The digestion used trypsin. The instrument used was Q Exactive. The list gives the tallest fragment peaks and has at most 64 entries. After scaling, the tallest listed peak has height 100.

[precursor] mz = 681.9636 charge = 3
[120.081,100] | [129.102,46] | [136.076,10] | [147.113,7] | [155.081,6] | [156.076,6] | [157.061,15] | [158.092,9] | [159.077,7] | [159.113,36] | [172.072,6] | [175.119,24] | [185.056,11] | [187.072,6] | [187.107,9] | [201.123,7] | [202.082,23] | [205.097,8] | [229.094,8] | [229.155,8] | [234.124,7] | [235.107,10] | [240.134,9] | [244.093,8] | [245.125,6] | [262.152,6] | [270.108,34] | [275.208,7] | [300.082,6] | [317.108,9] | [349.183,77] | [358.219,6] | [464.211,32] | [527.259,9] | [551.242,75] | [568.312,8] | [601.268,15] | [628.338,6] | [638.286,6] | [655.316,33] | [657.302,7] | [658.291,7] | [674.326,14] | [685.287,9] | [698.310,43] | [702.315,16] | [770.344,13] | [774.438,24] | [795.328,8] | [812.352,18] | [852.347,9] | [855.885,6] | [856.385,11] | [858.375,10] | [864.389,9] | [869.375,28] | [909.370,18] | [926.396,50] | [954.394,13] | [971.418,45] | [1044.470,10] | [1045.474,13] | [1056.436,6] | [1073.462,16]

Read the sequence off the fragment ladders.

Neutral mass 2042.869 Da (precursor m/z 681.9636, 3+).

Stepping through the y ions from the C-terminus, beginning from water plus a proton (19.018):
y1 175.119: +156.101 = R
y2 262.152: +87.033 = S
y3 349.183: +87.031 = S
y4 464.211: +115.028 = D
y5 551.242: +87.031 = S
y6 698.310: +147.068 = F
y7 812.352: +114.042 = N
y8 869.375: +57.023 = G
y9 926.396: +57.021 = G
y10 1073.462: +147.066 = F
The gap from the last y ion to the whole peptide (MH+) is 970.41, which corresponds to unidentified residues

b ions, from the N-terminus, starting at a proton (1.007):
b2 202.082: +201.075 = tentatively N + S, order unknown
b3 317.108: +115.026 = D
b5 601.268: +284.160 = tentatively Q + R, order unknown
b6 702.315: +101.047 = T
b8 856.385: +154.070 = tentatively G + P, order unknown
b9 971.418: +115.033 = D

So far the sequence reads <201.075>D<284.160>T<154.070>DFGGNFSDSSR, with masses in place of the unread parts.

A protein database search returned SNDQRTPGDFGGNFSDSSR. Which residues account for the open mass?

- SN: calculated 201.075, observed 201.075
- QR: calculated 284.160, observed 284.160
- PG: calculated 154.074, observed 154.070
The whole peptide comes to 2042.868 Da, against 2042.869 measured.

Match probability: 99%
Fragment matches: 120.081 is immonium F; 349.183 is y3; 551.242 is y5; 926.396 is y9; 971.418 is b9; 698.310 is y6; 270.108 is internal PGD; 464.211 is y4; 869.375 is y8; 175.119 is y1; 202.082 is b2; 909.370 is y9-NH3; 812.352 is y7; 1073.462 is y10; 702.315 is b6; 601.268 is b5; 674.326 is a6; 954.394 is b9-NH3; 856.385 is b8; 185.056 is b2-NH3; 235.107 is internal FS; 158.092 is y1-NH3; 685.287 is b6-NH3; 864.389 is y16²⁺; 852.347 is y8-NH3; 317.108 is b3; 795.328 is y7-NH3; 205.097 is internal FG; 244.093 is internal DQ; 229.094 is internal GGN; 155.081 is internal PG; 172.072 is internal GN; 300.082 is b3-NH3; 262.152 is y2; 245.125 is y2-NH3; 1056.436 is y10-NH3